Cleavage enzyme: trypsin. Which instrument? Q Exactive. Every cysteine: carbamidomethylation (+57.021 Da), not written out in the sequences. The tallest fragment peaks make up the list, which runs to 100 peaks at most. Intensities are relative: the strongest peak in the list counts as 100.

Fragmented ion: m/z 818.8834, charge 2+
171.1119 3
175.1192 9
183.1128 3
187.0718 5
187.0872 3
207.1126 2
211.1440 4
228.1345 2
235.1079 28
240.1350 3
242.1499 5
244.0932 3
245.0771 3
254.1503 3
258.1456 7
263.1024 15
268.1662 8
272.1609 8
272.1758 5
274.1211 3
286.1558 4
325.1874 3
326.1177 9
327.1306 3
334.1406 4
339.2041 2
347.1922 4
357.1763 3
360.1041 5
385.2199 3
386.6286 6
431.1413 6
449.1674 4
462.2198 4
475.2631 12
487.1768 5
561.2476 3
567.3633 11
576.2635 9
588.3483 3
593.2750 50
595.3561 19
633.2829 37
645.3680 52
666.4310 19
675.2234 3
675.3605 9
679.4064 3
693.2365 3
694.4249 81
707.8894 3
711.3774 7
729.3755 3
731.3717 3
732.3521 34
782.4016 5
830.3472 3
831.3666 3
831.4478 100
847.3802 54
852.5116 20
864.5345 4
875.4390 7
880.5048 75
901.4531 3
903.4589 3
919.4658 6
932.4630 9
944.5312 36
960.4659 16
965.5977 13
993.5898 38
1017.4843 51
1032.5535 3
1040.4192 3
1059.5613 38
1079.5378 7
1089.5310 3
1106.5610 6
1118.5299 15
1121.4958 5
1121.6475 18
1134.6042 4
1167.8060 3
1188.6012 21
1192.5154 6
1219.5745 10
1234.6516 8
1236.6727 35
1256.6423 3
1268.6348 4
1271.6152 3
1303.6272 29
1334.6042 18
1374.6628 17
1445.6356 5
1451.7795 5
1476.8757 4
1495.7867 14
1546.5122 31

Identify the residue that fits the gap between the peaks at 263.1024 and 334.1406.
The difference is 71.0382, which corresponds to alanine (A), residue mass 71.0371.

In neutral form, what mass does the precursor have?
Mass (neutral) 1635.752 Da, computed as (m/z − 1.00728) × 2.

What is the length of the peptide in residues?
Peptide length = 14 residues.

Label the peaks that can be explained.
175.12 y1 +R | 475.26 y4 +QTA | 588.35 y5 +I | 645.37 y6 +G | 831.45 y7 +W | 944.53 y8 +I | 1059.56 y9 +D | 1188.60 y10 +E | 1303.63 y11 +D | 1374.66 y12 +A | 263.10 b2 +DF | 334.14 b3 +A | 449.17 b4 +D | 693.24 b6 +ED | 675.22 b6-H2O | 1445.64 b13-NH3 | 235.11 a2 | 360.10 internal-DED | 431.14 internal-ADED

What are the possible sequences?
DFADEDIWGIQTAR - 99%
Probably co-isolated: DRIPIVWLQDTTGIDVGNDAEK (3+), giving 347.19 y3 | 385.22 b3 | 462.22 y4 | 576.26 y5 | 595.36 b5 | 633.28 y6 | 694.42 b6 | 732.35 y7 | 847.38 y8 | 880.50 b7 | 960.47 y9 | 993.59 b8 | 1017.48 y10 | 1118.53 y11 | 1121.65 b9 | 1219.57 y12 | 1236.67 b10 | 1334.60 y13 | 1495.79 b13